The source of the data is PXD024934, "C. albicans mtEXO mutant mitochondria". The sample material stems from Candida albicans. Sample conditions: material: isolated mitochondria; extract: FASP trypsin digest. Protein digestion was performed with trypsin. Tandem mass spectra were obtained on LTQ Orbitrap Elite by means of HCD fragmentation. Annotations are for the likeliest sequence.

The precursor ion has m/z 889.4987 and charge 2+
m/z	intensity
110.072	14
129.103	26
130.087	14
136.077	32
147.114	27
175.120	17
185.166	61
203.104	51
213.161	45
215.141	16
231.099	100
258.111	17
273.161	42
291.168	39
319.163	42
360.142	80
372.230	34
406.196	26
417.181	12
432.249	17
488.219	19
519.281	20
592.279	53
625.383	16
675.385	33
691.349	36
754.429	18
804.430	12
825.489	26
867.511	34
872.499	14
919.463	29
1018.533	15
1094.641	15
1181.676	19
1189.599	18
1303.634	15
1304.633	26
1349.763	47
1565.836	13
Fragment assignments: 175.120 (y(1)), 625.383 (y(5)), 754.429 (y(6)), 867.511 (y(7)), 1094.641 (y(9)), 1181.676 (y(10)), 1349.763 (y(12)), 675.385 (y(12)++), 1565.836 (y(14)), 213.161 (b(2)), 185.166 (a(2)), 110.072 (imm H)
Suggested sequence: IVTDPASNILETHVIR
Estimated probability: 0.99
Modified residues: none
Theoretical neutral mass: 1776.9734 Da
Error: +5.3 ppm
Share of listed intensity explained: 28%
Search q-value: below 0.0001
Order taken from the database: I1-V2, T3-D4, P5-A6, N8-I9, T12-I15
Likely also present: TEELNGNVDIVC(cam)IGDK (2+, m/z 888.43): 147.114 (y(1)), 231.099 (b(2)), 319.163 (y(3)), 360.142 (b(3)), 432.249 (y(4)), 592.279 (y(5)), 691.349 (y(6)), 804.430 (y(7)), 919.463 (y(8)), 1018.533 (y(9)), 1189.599 (y(11)), 1303.634 (y(12))